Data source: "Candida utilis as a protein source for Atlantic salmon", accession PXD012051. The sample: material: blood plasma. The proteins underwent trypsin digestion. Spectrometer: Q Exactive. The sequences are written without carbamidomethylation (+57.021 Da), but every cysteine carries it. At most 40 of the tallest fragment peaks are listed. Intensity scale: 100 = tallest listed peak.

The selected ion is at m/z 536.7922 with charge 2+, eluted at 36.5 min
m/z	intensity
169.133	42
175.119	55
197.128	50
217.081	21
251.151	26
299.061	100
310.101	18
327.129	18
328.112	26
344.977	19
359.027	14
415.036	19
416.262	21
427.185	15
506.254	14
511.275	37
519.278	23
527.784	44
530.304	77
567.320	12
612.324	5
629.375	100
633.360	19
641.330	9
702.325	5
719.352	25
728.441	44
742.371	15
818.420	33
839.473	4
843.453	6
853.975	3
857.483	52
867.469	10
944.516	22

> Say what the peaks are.
175.119 is y1, 416.262 is y3, 530.304 is y4, 629.375 is y5, 728.441 is y6, 857.483 is y7, 944.516 is y8, 839.473 is y7-H2O, 327.129 is b3-H2O, 328.112 is b3-NH3, 427.185 is b4-NH3, 527.784 is prec-H2O^2, 217.081 is internal SE

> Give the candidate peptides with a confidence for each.
QSEVVNLQR
Chance of being right: 99%
Other contenders: none close

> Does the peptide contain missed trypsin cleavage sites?
Zero.

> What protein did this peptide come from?
Leucine-rich repeat-containing protein DDB_G0290503 isoform X1 (LOC106569441, A0ABM3CUI0), residues 602 to 610.

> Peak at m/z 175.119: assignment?
Peak m/z 175.119 -> y1: the last residue (R), charge 1+.

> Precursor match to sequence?
Error in ppm: +2.4 (calculated m/z 536.7909).